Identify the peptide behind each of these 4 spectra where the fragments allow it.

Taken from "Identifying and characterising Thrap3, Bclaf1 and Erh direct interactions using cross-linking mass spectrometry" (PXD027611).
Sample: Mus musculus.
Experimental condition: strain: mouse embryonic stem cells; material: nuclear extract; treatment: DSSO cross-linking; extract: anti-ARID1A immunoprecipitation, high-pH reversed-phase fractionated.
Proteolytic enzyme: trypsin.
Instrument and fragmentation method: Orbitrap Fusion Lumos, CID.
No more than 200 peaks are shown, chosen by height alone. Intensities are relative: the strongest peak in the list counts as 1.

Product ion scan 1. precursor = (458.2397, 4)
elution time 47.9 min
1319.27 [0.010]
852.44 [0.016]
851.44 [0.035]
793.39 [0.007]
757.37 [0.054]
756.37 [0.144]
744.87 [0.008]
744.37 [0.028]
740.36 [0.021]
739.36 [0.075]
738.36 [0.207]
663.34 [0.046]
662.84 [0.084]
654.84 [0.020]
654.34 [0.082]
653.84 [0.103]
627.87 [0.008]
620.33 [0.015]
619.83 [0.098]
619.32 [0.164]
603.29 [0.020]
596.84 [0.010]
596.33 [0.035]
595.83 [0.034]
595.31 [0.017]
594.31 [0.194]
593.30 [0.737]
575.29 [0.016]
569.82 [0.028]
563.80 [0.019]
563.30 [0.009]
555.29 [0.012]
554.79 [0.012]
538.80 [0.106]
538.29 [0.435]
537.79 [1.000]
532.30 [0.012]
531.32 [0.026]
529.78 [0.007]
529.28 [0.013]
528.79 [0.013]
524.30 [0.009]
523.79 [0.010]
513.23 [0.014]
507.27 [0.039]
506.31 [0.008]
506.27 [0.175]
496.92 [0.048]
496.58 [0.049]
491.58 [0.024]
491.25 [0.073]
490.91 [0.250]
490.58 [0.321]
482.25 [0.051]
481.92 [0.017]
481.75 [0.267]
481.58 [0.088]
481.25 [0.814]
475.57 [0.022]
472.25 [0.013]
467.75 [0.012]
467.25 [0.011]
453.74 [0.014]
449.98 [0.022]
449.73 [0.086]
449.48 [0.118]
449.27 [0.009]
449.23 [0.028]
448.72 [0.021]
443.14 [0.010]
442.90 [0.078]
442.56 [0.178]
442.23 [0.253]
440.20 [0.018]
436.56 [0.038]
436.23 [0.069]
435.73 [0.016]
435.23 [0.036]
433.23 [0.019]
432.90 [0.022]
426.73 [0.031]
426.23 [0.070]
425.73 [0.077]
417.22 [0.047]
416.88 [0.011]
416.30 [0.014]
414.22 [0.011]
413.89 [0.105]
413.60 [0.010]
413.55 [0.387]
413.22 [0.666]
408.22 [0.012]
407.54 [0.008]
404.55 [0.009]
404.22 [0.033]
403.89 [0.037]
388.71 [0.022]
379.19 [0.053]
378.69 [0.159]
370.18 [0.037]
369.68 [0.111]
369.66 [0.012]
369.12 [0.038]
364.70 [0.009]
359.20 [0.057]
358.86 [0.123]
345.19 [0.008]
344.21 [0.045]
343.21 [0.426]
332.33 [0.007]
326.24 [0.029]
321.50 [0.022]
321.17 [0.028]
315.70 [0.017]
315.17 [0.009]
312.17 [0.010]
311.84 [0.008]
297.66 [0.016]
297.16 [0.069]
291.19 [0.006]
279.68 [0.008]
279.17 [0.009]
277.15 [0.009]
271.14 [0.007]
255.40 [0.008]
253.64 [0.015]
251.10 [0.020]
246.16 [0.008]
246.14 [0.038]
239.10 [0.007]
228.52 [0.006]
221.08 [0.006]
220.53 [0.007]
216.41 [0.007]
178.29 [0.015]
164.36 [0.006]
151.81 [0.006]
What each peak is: 246.16 = y2, 343.21 = y3, 506.27 = y4, 253.64 = y4²⁺, 593.30 = y5, 297.16 = y5²⁺, 756.37 = y6, 378.69 = y6²⁺, 435.23 = y7²⁺, 345.19 = b7²⁺, 388.71 = b8²⁺, 417.22 = b9²⁺, 481.25 = b10²⁺, 321.17 = b10³⁺, 537.79 = b11²⁺, 358.86 = b11³⁺, 619.32 = b12²⁺, 413.22 = b12³⁺, 662.84 = b13²⁺, 442.23 = b13³⁺, 744.37 = b14²⁺, 496.58 = b14³⁺, 575.29 = y5-H2O, 738.36 = y6-H2O, 369.68 = y6-H2O²⁺, 851.44 = y7-H2O, 426.23 = y7-H2O²⁺, 408.22 = b9-H2O²⁺, 472.25 = b10-H2O²⁺, 528.79 = b11-H2O²⁺, 529.28 = b11-NH3²⁺, 653.84 = b13-H2O²⁺, 453.74 = precursor-H2O⁴⁺, 251.10 = int YS, 277.15 = int LY, 297.66 = y5²⁺ isotope, 321.50 = b10³⁺ isotope, 344.21 = y3 isotope, 359.20 = b11³⁺ isotope, 370.18 = y6-H2O²⁺ isotope, 379.19 = y6²⁺ isotope, 413.55 = b12³⁺ isotope, 413.89 = b12³⁺ 2nd isotope, 414.22 = b12³⁺ 3rd isotope, 426.73 = y7-H2O²⁺ isotope, 435.73 = y7²⁺ isotope, 442.56 = b13³⁺ isotope, 442.90 = b13³⁺ 2nd isotope, 481.75 = b10²⁺ isotope, 482.25 = b10²⁺ 2nd isotope, 496.92 = b14³⁺ isotope, 507.27 = y4 isotope, 529.78 = b11-NH3²⁺ isotope, 538.29 = b11²⁺ isotope, 538.80 = b11²⁺ 2nd isotope, 594.31 = y5 isotope, 595.31 = y5 2nd isotope, 619.83 = b12²⁺ isotope, 620.33 = b12²⁺ 2nd isotope, 654.34 = b13-H2O²⁺ isotope, 654.84 = b13-H2O²⁺ 2nd isotope, 663.34 = b13²⁺ isotope, 739.36 = y6-H2O isotope, 740.36 = y6-H2O 2nd isotope, 744.87 = b14²⁺ isotope, 757.37 = y6 isotope, 852.44 = y7-H2O isotope
Peptide call: HRGPGLASGQLYSYPAR
Match probability: 0.90

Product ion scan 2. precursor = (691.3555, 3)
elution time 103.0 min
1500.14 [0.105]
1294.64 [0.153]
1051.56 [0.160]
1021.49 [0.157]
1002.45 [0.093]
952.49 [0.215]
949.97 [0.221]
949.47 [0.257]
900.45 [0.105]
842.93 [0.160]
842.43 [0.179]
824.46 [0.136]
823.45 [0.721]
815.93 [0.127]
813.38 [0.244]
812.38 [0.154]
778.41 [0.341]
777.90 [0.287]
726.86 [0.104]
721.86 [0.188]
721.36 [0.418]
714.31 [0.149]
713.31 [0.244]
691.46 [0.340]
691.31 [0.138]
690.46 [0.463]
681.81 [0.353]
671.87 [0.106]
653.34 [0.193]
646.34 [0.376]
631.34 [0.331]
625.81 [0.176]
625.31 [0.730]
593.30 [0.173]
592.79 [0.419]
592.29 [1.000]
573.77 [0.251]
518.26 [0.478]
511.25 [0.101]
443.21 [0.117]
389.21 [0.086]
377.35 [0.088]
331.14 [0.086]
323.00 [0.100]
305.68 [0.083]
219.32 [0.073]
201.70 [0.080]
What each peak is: 389.21 = y3, 518.26 = y4, 631.34 = y5, 778.41 = y6, 1021.49 = y8, 511.25 = y8²⁺, 625.31 = y10²⁺, 443.21 = b4, 653.34 = b6, 823.45 = b8, 952.49 = b9, 1051.56 = b10, 1294.64 = b12, 625.81 = y10²⁺ isotope, 824.46 = b8 isotope
Peptide call: LAEEPLGLEVDQFLEDVR
Match probability: 0.99

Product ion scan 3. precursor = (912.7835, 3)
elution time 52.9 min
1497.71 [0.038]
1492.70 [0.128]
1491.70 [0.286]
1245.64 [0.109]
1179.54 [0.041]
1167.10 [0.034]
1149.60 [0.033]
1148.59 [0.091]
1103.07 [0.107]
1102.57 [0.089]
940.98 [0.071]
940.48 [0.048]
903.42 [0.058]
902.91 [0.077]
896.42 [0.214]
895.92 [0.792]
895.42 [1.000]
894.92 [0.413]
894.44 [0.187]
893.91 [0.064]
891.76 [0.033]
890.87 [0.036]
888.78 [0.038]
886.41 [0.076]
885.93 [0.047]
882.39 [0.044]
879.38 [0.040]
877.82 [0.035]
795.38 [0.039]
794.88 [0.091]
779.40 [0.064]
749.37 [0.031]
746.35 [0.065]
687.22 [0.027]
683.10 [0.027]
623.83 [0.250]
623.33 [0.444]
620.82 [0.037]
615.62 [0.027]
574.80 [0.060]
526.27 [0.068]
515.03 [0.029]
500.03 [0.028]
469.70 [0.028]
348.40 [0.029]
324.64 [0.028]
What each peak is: 526.27 = y9²⁺, 1148.59 = y10, 574.80 = y10²⁺, 1245.64 = y11, 623.33 = y11²⁺, 779.40 = y14²⁺, 940.48 = y17²⁺, 1102.57 = y20²⁺, 1491.70 = b13, 746.35 = b13²⁺, 794.88 = b14²⁺, 623.83 = y11²⁺ isotope, 795.38 = b14²⁺ isotope, 940.98 = y17²⁺ isotope, 1103.07 = y20²⁺ isotope, 1492.70 = b13 isotope
Peptide call: M[Oxidation]EQQPARPPQPSQPPPPPPPM[Oxidation]PFR
Match probability: 0.90

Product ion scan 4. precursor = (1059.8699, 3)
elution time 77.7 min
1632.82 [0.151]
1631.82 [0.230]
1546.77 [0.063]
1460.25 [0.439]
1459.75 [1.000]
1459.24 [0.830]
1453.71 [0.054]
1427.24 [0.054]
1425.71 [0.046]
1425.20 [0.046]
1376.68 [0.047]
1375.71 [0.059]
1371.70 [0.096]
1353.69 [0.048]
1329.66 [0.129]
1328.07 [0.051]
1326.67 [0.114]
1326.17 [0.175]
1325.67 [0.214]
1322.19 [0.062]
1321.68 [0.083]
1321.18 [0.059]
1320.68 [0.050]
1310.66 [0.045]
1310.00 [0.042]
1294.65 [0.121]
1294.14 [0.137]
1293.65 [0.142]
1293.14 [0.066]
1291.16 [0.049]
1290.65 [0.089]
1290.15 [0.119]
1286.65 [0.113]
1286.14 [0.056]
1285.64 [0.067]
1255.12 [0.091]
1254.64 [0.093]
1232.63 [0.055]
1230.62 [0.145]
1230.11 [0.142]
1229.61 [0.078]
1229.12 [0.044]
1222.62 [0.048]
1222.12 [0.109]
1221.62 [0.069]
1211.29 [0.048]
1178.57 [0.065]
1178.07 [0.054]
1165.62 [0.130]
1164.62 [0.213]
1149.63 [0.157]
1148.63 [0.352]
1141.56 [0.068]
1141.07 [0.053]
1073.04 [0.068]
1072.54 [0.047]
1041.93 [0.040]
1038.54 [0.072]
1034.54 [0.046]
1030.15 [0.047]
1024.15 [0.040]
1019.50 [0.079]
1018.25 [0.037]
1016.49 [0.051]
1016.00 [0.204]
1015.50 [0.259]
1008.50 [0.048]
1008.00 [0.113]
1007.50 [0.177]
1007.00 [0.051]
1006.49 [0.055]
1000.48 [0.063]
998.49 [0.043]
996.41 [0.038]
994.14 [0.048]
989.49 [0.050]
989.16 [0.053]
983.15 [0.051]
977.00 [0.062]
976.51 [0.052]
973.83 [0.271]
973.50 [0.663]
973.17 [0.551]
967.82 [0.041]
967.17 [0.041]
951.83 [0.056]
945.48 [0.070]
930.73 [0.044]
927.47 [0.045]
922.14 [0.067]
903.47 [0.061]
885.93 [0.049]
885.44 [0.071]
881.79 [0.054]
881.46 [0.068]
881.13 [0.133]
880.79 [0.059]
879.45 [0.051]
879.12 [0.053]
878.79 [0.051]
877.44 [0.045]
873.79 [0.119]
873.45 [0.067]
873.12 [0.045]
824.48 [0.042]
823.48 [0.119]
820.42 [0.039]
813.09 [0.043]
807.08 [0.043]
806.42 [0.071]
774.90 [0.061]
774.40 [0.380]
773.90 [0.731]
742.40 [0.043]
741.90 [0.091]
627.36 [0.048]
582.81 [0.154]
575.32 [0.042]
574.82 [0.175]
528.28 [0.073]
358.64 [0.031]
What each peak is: 823.48 = y8, 1148.63 = y11, 574.82 = y11²⁺, 1546.77 = y15, 773.90 = y15²⁺, 1072.54 = y22²⁺, 1141.07 = y23²⁺, 1254.64 = y25²⁺, 1290.15 = y26²⁺, 1325.67 = y27²⁺, 1459.24 = y30²⁺, 973.17 = y30³⁺, 528.28 = b5, 1034.54 = b10, 1232.63 = b12, 1376.68 = b14, 1631.82 = b17, 1015.50 = b21²⁺, 1178.07 = b24²⁺, 1255.12 = b26²⁺, 1425.20 = b29²⁺, 1453.71 = b30²⁺, 741.90 = y15-CH4SO²⁺, 1427.24 = y30-CH4SO²⁺, 1006.49 = b21-H2O²⁺, 1038.54 = precursor-CH4SO³⁺, 575.32 = y11²⁺ isotope, 742.40 = y15-CH4SO²⁺ isotope, 774.40 = y15²⁺ isotope, 774.90 = y15²⁺ 2nd isotope, 824.48 = y8 isotope, 973.50 = y30³⁺ isotope, 973.83 = y30³⁺ 2nd isotope, 1007.00 = b21-H2O²⁺ isotope, 1016.00 = b21²⁺ isotope, 1073.04 = y22²⁺ isotope, 1141.56 = y23²⁺ isotope, 1149.63 = y11 isotope, 1178.57 = b24²⁺ isotope, 1290.65 = y26²⁺ isotope, 1291.16 = y26²⁺ 2nd isotope, 1326.17 = y27²⁺ isotope, 1326.67 = y27²⁺ 2nd isotope, 1459.75 = y30²⁺ isotope, 1460.25 = y30²⁺ 2nd isotope, 1632.82 = b17 isotope
Peptide call: M[Oxidation]IPAVAANIHPTGSGPTPPGM[Oxidation]PPMPGNILGPR
Match probability: 0.70
Close rivals: M[Oxidation]IPAVAANIHPTGSGPTPPGMPPM[Oxidation]PGNILGPR (confidence 0.20)
The peaks do not settle the modification site.